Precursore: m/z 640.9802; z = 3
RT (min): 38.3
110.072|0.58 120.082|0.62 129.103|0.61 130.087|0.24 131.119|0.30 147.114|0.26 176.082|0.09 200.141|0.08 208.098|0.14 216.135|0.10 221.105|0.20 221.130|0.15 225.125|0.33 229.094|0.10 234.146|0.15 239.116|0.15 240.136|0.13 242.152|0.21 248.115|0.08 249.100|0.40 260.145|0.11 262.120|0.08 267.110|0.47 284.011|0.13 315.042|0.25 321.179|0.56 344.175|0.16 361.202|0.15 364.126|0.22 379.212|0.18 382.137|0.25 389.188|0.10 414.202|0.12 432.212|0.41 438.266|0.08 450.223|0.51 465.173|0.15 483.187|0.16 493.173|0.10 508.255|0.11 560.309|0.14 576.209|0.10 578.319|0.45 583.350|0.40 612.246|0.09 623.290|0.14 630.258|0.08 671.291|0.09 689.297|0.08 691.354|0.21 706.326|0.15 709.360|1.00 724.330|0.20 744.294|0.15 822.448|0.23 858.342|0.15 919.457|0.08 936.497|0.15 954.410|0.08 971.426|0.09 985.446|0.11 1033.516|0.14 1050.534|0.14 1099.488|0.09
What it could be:
* LQHEDTFNNLMKESSK 99%
Modifications: none; Mass error: +7.3 ppm; Protein: Acetyl-coenzyme A thioesterase (ACOT12, Q8WYK0); Protein positions: 148-163; Order not fixed by the main ion series: L1-Q2, D5-T6
What each peak is: imm. H (110.072), imm. F (120.082), y1-H2O (129.103), y1-NH3 (130.087), y1 (147.114), y2-H2O (216.135), b2-NH3 (225.125), int(NN) (229.094), y2 (234.146), int(HE-CO) (239.116), b2 (242.152), int(HE-H2O) (249.100), int(MK) (260.145), int(FN) (262.120), int(HE) (267.110), y3 (321.179), b3-H2O (361.202), int(HED-H2O) (364.126), b3 (379.212), int(HED) (382.137), int(MKE) (389.188), y4-H2O (432.212), y4 (450.223), int(HEDT) (483.187), b4 (508.255), y5-H2O (560.309), y5 (578.319), y6-H2O (691.354), b6-H2O (706.326), y6 (709.360), b6 (724.330), y7 (822.448), y8-NH3 (919.457), y8 (936.497), b8 (985.446), y9 (1050.534), b9 (1099.488)

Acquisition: Species: Homo sapiens. The digest was prepared with trypsin. Precursors were fragmented using HCD.